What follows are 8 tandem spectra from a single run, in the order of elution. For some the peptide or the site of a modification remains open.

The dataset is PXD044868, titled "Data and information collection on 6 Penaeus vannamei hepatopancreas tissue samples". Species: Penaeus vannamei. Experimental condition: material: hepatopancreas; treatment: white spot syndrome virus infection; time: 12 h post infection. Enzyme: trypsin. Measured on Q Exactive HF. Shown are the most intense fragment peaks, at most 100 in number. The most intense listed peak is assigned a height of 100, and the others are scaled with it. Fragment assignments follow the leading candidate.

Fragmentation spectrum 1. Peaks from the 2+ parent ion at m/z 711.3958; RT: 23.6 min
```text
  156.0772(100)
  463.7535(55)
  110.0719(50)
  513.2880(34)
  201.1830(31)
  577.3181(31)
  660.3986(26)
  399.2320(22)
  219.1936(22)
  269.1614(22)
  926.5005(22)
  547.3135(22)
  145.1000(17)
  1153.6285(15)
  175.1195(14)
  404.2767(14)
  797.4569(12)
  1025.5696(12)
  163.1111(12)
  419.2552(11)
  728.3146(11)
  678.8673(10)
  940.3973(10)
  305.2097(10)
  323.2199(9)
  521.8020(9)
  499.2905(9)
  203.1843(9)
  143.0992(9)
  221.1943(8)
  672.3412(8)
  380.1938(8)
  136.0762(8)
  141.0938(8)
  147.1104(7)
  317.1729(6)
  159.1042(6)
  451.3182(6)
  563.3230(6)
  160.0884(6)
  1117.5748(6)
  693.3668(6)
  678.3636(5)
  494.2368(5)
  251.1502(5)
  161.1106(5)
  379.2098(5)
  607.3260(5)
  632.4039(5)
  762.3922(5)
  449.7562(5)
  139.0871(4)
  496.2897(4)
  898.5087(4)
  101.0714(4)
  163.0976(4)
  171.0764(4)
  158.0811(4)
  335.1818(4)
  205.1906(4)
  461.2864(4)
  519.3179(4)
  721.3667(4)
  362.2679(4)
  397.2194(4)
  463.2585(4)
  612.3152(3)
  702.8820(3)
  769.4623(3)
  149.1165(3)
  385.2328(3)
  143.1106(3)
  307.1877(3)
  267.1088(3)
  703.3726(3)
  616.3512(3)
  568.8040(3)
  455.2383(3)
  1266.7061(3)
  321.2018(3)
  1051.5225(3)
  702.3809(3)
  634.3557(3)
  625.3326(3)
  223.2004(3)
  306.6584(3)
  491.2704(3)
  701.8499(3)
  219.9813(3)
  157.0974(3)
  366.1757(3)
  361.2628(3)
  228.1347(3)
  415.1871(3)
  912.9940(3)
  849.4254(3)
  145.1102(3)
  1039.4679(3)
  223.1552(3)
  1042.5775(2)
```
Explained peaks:
mz,ion
101.0714,Q immonium
110.0719,H immonium
156.0772,y1
228.1347,int. VQ
251.1502,y2-H2O
267.1088,int. HE
269.1614,y2
366.1757,int. HEV
379.2098,y3-H2O
380.1938,y3-NH3
397.2194,y3
399.2320,b4++
419.2552,b1
455.2383,b5-NH3++
463.7535,b5++
494.2368,int. HEVQ
496.2897,y4
513.2880,b6++
519.3179,a2
547.3135,b2
568.8040,b7-NH3++
577.3181,b7++
607.3260,y5-H2O
625.3326,y5
632.4039,a3
660.3986,b3
702.8820,precursor-NH3++
762.3922,y6
769.4623,a4
797.4569,b4
898.5087,a5
926.5005,b5
1025.5696,b6
1153.6285,b7
1266.7061,b8
Shortlist:
1) [iTRAQ8plex]-NQIHEVQIH (confidence 0.99)
Precursor mass error: +2.9 ppm
Source protein: Putative myosin heavy chain, non-muscle-like (C7M84_023302, A0A3R7MQU7)
Species: Penaeus vannamei
Neutral mass: 1420.777 Da

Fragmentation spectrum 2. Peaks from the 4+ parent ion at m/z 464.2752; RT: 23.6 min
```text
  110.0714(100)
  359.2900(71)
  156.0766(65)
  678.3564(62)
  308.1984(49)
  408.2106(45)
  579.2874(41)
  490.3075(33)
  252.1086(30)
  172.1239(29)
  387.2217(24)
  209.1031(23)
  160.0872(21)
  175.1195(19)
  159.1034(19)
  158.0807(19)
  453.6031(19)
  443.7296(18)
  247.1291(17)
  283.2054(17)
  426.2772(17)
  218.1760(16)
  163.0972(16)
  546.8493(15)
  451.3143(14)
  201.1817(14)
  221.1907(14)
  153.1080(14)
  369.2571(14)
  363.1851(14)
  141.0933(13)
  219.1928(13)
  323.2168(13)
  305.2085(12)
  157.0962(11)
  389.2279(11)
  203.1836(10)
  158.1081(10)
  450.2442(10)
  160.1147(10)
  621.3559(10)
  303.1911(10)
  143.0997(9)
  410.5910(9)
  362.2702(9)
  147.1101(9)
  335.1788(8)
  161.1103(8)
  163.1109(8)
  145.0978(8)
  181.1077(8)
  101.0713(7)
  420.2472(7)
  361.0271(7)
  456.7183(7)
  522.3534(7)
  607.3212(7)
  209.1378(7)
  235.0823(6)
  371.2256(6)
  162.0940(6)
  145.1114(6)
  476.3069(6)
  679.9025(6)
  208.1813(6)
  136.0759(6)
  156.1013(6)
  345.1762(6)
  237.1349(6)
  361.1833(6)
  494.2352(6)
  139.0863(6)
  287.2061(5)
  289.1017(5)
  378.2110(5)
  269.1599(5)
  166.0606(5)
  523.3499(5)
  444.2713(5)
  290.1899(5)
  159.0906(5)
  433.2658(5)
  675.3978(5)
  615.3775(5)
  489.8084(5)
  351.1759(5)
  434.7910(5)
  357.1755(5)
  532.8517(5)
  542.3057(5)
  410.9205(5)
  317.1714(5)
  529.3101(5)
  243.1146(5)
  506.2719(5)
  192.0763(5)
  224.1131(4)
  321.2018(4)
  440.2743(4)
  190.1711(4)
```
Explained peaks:
mz,ion
101.0713,Q immonium
110.0714,H immonium
156.0766,y1
269.1599,y2
305.2085,cleaved tag
335.1788,y8+++
357.1755,int. EVQ
369.2571,b1++
410.5910,b5+++
426.2772,b2++
453.6031,b6+++
490.3075,b3++
494.2352,int. HEVQ
529.3101,b8+++
546.8493,b4++
607.3212,y5-H2O
615.3775,b5++
679.9025,b6++
Shortlist:
1) [iTRAQ8plex]-K[iTRAQ8plex]NQIHEVQIH (confidence 0.99)
Precursor mass error: -0.9 ppm
Source protein: Putative myosin heavy chain, non-muscle-like (C7M84_023302, A0A3R7MQU7)
Species: Penaeus vannamei
Neutral mass: 1853.072 Da

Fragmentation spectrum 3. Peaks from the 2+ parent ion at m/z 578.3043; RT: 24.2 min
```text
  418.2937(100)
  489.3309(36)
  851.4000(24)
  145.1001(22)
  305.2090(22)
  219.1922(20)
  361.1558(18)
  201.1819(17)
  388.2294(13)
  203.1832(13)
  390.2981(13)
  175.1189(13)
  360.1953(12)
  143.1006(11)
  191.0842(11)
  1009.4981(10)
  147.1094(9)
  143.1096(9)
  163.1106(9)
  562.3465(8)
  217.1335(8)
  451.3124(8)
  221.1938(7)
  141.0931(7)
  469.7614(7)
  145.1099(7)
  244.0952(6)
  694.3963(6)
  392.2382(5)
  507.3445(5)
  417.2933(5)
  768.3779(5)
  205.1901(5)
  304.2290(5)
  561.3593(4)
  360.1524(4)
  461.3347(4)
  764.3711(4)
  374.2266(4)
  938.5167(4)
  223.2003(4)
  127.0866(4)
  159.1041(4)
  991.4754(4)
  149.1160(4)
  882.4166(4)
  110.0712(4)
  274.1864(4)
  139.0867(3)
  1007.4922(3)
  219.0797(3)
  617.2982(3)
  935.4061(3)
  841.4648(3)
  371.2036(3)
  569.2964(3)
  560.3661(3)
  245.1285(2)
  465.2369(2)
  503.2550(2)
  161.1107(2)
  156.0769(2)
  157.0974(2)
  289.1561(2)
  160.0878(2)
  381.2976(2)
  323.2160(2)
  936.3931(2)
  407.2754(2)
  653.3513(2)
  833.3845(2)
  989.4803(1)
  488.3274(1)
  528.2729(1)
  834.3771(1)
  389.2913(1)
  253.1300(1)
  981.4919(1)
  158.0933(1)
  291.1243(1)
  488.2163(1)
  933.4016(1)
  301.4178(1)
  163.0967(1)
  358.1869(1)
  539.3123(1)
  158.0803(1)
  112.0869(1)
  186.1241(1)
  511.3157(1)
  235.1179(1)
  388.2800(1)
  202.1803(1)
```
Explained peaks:
mz,ion
112.0869,R-NH3 immonium
158.0933,y1-NH3
175.1189,y1
274.1864,y2
305.2090,cleaved tag
371.2036,y3-NH3
388.2294,y3
392.2382,b1
503.2550,y4
511.3157,a2
539.3123,b2
569.2964,precursor-H2O++
617.2982,y5
653.3513,b3
764.3711,y6
768.3779,b4
882.4166,b5
981.4919,b6
Shortlist:
1) [iTRAQ8plex]-SFNDNVR (confidence 0.80)
Neutral mass: 1154.594 Da

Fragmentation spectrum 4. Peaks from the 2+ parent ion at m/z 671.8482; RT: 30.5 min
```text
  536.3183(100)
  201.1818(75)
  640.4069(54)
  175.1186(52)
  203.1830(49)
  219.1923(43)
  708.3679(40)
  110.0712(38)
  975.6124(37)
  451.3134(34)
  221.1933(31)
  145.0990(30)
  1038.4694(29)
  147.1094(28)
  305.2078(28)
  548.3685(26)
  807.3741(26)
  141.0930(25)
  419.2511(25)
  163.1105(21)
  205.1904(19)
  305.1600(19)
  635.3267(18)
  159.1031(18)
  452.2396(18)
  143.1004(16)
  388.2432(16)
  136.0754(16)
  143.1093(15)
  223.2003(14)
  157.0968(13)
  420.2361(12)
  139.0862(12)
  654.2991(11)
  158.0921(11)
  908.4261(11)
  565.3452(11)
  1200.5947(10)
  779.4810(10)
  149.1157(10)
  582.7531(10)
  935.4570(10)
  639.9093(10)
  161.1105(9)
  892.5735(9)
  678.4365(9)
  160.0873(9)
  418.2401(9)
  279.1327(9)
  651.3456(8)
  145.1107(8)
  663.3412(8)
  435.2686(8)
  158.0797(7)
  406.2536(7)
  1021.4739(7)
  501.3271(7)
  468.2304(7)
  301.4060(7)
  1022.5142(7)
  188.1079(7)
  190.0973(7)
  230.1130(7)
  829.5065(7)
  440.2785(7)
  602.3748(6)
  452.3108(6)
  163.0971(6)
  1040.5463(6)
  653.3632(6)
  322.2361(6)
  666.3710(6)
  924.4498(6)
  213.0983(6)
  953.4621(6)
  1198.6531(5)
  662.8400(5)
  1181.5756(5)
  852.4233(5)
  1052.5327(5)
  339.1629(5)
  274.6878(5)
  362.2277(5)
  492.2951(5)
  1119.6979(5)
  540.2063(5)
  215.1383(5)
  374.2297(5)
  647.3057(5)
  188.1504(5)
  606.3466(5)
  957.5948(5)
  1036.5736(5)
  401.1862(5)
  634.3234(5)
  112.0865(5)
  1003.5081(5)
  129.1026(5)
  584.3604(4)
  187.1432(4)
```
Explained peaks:
mz,ion
112.0865,R-NH3 immonium
158.0921,y1-NH3
175.1186,y1
305.1600,y2-NH3
418.2401,y3-NH3
419.2511,b1
435.2686,y3
536.3183,y4
634.3234,y5-NH3
635.3267,b3
651.3456,y5
662.8400,precursor-H2O++
663.3412,precursor-NH3++
708.3679,y6
807.3741,b5
908.4261,b6
924.4498,y8
1003.5081,b7-H2O
Shortlist:
1) [iTRAQ8plex]-NTN[Deamidated]GN[Deamidated]TLFR (confidence 0.98)
Precursor mass error: -1.0 ppm
Neutral mass: 1341.682 Da

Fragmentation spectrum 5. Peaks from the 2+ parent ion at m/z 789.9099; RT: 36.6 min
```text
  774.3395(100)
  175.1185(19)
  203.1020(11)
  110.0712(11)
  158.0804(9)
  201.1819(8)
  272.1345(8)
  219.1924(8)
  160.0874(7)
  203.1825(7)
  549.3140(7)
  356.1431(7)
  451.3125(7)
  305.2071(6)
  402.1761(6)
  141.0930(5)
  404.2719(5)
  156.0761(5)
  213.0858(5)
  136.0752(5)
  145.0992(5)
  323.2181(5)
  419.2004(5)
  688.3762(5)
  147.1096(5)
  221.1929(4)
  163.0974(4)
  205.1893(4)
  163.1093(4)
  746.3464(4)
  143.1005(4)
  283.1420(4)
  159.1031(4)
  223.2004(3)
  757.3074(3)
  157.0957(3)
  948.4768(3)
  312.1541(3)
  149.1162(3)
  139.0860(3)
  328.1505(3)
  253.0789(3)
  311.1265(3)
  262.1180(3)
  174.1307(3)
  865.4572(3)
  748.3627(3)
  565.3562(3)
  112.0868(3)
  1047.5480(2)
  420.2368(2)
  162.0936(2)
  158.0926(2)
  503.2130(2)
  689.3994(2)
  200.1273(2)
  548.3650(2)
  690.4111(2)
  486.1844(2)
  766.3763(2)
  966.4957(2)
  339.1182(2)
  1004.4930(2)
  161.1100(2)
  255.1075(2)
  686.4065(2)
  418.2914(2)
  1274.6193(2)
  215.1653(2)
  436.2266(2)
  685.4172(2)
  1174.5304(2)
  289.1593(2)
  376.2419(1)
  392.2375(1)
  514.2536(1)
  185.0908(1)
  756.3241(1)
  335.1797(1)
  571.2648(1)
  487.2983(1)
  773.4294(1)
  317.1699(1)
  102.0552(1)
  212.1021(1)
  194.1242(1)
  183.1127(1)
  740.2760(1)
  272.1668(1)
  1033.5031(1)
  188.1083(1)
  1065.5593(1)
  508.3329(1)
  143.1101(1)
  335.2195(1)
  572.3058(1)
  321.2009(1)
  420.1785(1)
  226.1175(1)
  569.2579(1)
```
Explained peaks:
mz,ion
102.0552,E immonium
185.0908,y2-H2O
203.1020,y2
305.2071,cleaved tag
392.2375,b1
514.2536,y5
748.3627,b5-H2O
766.3763,b5
865.4572,b6
948.4768,b7-H2O
966.4957,b7
1047.5480,b8-H2O
1065.5593,b8
Shortlist:
1) [iTRAQ8plex]-SSESAVTVPDVPS (confidence 0.50)
Neutral mass: 1577.805 Da

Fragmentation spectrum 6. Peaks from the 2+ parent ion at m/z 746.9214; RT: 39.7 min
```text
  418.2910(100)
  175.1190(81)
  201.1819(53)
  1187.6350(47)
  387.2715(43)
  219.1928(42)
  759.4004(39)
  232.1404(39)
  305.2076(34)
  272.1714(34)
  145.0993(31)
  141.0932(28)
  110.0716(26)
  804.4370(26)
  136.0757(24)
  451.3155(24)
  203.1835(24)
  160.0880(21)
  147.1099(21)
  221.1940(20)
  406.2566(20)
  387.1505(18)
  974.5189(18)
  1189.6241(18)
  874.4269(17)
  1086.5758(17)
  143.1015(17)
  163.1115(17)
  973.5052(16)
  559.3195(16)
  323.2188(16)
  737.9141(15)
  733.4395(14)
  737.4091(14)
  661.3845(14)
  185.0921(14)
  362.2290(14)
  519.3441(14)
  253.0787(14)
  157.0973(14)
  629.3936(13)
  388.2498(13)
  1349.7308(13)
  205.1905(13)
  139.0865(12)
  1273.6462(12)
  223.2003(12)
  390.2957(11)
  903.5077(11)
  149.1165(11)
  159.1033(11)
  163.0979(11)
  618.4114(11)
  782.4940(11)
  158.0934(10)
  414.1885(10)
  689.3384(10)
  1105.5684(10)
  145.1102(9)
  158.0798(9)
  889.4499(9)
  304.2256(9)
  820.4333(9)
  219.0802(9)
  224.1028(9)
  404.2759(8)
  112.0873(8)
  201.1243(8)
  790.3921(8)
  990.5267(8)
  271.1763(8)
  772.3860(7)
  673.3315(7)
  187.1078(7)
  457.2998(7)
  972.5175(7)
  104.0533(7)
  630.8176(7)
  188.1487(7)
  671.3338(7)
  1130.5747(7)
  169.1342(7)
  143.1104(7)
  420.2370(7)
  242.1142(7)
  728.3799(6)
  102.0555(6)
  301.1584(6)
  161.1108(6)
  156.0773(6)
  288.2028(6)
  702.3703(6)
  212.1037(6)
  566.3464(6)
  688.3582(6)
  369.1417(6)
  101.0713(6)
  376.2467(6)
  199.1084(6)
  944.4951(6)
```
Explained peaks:
mz,ion
102.0555,E immonium
112.0873,R-NH3 immonium
158.0934,y1-NH3
175.1190,y1
271.1763,y2-NH3
288.2028,y2
387.2715,y3
406.2566,b1
519.3441,b2
559.3195,y5
618.4114,b3
671.3338,y6-NH3
688.3582,y6
733.4395,b4
737.4091,precursor-H2O++
737.9141,precursor-H2O++ 13C
759.4004,y7
874.4269,y8
1086.5758,y10
1105.5684,b8
Shortlist:
1) [iTRAQ8plex]-TLVDAEGDVLR at M+1 (confidence 0.99)
Source protein: Probable methylmalonate-semialdehyde/malonate-semialdehyde dehydrogenase [acylating], mitochondrial (C7M84_007473, A0A423TC54)
Species: Penaeus vannamei
Neutral mass: 1491.828 Da (M+1 peak)

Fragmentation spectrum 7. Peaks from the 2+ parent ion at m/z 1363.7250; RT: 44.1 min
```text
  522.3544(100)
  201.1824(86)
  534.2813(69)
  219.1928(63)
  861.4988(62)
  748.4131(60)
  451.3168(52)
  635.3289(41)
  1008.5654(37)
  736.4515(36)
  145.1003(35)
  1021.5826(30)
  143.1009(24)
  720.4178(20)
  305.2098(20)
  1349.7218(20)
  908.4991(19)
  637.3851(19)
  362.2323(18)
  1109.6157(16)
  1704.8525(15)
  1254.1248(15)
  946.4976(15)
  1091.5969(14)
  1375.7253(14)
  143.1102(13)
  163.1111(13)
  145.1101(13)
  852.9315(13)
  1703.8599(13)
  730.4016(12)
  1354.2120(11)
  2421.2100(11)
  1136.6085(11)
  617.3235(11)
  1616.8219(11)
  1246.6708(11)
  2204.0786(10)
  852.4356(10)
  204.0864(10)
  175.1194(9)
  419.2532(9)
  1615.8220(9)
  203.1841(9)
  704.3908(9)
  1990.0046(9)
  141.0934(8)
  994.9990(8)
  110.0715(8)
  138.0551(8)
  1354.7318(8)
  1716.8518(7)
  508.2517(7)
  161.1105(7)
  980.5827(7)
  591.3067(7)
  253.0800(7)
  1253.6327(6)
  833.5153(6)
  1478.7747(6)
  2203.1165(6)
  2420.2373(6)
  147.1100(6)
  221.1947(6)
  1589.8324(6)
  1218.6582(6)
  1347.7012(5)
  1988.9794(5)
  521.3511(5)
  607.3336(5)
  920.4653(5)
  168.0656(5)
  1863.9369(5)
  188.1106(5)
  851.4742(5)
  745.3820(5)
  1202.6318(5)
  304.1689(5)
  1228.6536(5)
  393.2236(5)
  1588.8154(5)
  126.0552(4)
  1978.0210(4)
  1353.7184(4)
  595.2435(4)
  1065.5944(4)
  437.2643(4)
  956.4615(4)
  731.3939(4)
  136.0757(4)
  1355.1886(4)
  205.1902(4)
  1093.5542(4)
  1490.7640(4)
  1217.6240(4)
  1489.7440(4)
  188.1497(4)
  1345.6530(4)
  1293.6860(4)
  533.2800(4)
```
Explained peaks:
mz,ion
110.0715,H immonium
305.2098,cleaved tag
362.2323,b1
419.2532,b2
451.3168,y1
522.3544,y2
534.2813,b3
607.3336,a4
617.3235,b4-H2O
635.3289,b4
637.3851,y3
720.4178,a5
730.4016,b5-H2O
736.4515,y4
745.3820,b12++
748.4131,b5
851.4742,y5
852.4356,b14++
852.9315,b14++ 13C
861.4988,b6
908.4991,y6
994.9990,b17++
1008.5654,b7
1021.5826,y7
1091.5969,b8-H2O
1109.6157,b8
1136.6085,y8
1218.6582,y9-NH3
1228.6536,b9-H2O
1246.6708,b9
1349.7218,y11
1353.7184,precursor-H2O++
1354.2120,precursor-NH3++
1375.7253,b10
1478.7747,y12
1489.7440,b12
1588.8154,b13
1589.8324,b13 13C
1615.8220,y13
1616.8219,y13 13C
1703.8599,b14
1704.8525,b14 13C
1716.8518,y14
1863.9369,y15
1988.9794,b17
Shortlist:
1) [iTRAQ8plex]-GGDTILFTHEGGVDIGDVDAK[iTRAQ8plex] at M+2 (confidence 0.99)
Source protein: ATP citrate synthase (C7M84_016871, A0A3R7PAD7)
Species: Penaeus vannamei
Neutral mass: 2725.435 Da (M+2 peak)

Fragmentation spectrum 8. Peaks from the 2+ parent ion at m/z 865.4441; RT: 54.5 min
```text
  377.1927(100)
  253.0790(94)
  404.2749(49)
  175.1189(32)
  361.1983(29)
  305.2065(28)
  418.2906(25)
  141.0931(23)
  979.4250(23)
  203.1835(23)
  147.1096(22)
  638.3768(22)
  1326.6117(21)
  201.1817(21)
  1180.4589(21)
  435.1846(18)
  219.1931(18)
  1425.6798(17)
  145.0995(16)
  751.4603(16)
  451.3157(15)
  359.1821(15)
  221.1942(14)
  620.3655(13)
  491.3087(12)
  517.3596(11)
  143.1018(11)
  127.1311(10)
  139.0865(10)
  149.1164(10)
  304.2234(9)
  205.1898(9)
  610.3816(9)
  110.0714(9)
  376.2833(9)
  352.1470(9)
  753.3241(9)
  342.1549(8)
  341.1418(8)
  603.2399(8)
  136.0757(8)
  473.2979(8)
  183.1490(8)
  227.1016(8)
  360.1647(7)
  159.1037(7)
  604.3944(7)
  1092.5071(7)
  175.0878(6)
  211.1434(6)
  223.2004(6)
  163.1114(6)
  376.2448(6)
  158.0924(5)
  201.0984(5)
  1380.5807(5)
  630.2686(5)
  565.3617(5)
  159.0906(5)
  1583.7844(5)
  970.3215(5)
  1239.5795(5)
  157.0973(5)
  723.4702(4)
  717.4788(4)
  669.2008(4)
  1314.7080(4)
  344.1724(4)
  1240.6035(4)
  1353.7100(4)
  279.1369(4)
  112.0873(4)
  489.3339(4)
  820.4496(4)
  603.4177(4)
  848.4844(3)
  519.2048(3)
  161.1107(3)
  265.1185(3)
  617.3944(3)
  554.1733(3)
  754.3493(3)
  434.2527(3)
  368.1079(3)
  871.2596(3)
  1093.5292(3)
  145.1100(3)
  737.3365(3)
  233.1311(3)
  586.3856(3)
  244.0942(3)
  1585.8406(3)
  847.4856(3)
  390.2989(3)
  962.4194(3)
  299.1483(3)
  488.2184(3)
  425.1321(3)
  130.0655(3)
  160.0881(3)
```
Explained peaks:
mz,ion
112.0873,R-NH3 immonium
158.0924,y1-NH3
159.0906,W immonium
175.1189,y1
341.1418,int. PEN
359.1821,y2-H2O
360.1647,y2-NH3
376.2833,a1
377.1927,y2
404.2749,b1
473.2979,b2-H2O
491.3087,b2
603.2399,int. PENFD
610.3816,a3
620.3655,b3-H2O
638.3768,b3
723.4702,a4
751.4603,b4
753.3241,y5
962.4194,y7-NH3
979.4250,y7
1092.5071,y8
1239.5795,y9
1326.6117,y10
1353.7100,b9
Shortlist:
1) [iTRAQ8plex]-VSFLPENFDW[Oxidation]R (confidence 0.90)
Precursor mass error: -2.4 ppm
Source protein: Dipeptidyl peptidase 1 (C7M84_019188, A0A423SFG7)
Species: Penaeus vannamei
Neutral mass: 1728.874 Da